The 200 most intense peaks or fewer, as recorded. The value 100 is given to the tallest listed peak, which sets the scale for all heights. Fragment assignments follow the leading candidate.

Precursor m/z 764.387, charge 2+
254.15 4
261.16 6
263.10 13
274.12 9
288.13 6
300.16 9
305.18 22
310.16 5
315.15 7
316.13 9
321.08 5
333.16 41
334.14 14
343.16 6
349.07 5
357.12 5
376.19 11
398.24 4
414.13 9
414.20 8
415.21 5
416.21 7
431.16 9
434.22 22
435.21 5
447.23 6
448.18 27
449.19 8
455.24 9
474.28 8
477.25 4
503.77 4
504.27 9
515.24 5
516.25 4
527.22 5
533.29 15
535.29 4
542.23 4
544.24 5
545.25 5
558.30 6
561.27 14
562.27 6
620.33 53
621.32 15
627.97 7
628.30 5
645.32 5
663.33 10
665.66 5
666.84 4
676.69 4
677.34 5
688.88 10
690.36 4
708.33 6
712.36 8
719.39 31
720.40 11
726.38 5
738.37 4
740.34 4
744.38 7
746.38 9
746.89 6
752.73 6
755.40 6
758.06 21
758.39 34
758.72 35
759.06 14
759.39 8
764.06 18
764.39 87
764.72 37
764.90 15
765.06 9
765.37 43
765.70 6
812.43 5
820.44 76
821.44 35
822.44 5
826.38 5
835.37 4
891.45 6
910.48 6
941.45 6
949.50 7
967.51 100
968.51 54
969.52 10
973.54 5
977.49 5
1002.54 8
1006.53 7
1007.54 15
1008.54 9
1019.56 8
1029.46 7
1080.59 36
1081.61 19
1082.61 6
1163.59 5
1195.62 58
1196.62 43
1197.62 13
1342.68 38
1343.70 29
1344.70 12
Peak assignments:
305.18 y3 +TGK
434.22 y4 +E
533.29 y5 +V
620.33 y6 +S
719.39 y7 +V
820.44 y8 +T
967.51 y9 +F
1080.59 y10 +L
1195.62 y11 +D
1342.68 y12 +F
333.16 b3 +NAF
448.18 b4 +D
561.27 b5 +L
708.33 b6 +F
416.21 y4-H2O
949.50 y9-H2O
663.33 y12-NH3(2+)
315.15 b3-H2O
316.13 b3-NH3
431.16 b4-NH3
544.24 b5-NH3
764.39 prec(2+)
261.16 int LF
263.10 int FD
376.19 int FDL
449.19 b4 isotope
562.27 b5 isotope
621.32 y6 isotope
720.40 y7 isotope
821.44 y8 isotope
822.44 y8 2nd isotope
968.51 y9 isotope
969.52 y9 2nd isotope
1081.61 y10 isotope
1082.61 y10 2nd isotope
1196.62 y11 isotope
1197.62 y11 2nd isotope
1343.70 y12 isotope
1344.70 y12 2nd isotope
Suggested sequence: NAFDLFTVSVETGK (prob. 0.99)
Modifications: none
Chemical formula: C69H106N16O23
Monoisotopic mass: 1526.7617 Da
Explained intensity: 61%
Backbone bonds with an ion: 10 of 13

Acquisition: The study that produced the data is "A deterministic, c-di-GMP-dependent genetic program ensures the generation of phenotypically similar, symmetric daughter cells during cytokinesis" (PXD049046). Source organism: Myxococcus xanthus. The proteins had been digested by trypsin. The instrument was Orbitrap Exploris 480, and the fragmentation method was HCD.